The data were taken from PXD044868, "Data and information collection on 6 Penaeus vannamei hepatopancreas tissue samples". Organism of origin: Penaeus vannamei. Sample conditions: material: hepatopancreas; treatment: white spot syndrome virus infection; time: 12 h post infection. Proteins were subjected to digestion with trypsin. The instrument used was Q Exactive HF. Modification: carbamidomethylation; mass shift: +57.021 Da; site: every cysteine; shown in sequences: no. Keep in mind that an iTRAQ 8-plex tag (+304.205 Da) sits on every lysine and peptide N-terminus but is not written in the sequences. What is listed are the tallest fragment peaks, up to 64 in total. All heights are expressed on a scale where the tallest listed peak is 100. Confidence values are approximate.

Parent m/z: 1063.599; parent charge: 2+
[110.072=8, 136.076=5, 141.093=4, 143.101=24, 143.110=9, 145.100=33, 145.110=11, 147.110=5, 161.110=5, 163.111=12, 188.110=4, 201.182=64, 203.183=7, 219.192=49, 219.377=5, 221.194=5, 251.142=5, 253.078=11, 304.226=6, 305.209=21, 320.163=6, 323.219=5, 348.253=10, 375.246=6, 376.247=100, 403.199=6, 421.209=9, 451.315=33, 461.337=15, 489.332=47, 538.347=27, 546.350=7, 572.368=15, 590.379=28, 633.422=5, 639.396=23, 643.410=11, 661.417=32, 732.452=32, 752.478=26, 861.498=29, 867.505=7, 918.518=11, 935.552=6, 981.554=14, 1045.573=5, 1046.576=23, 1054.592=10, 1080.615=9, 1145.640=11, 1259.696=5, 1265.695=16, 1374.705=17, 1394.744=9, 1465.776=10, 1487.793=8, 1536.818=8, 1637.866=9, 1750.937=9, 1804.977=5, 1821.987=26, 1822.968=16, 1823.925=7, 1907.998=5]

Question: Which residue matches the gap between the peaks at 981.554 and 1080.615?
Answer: For a gap of 99.061, the match is valine (V), with residue mass 99.068.

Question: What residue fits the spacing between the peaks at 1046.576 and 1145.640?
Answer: Delta = 99.064; match: valine (V) (residue mass 99.068).

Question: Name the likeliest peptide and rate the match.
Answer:
1) ALTAAEGQVNDLTSK, probability 0.99

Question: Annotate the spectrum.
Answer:
305.209  whole tag
348.253  a1
376.247  b1
451.315  y1
461.337  a2
489.332  b2
538.347  y2
572.368  b3-H2O
590.379  b3
633.422  a4
639.396  y3
643.410  b4-H2O
661.417  b4
732.452  b5
752.478  y4
861.498  b6
867.505  y5
918.518  b7
981.554  y6
1046.576  b8
1054.592  p-H2O++
1080.615  y7
1145.640  b9
1259.696  b10
1265.695  y9
1374.705  b11
1394.744  y10
1465.776  y11
1487.793  b12
1536.818  y12
1637.866  y13
1750.937  y14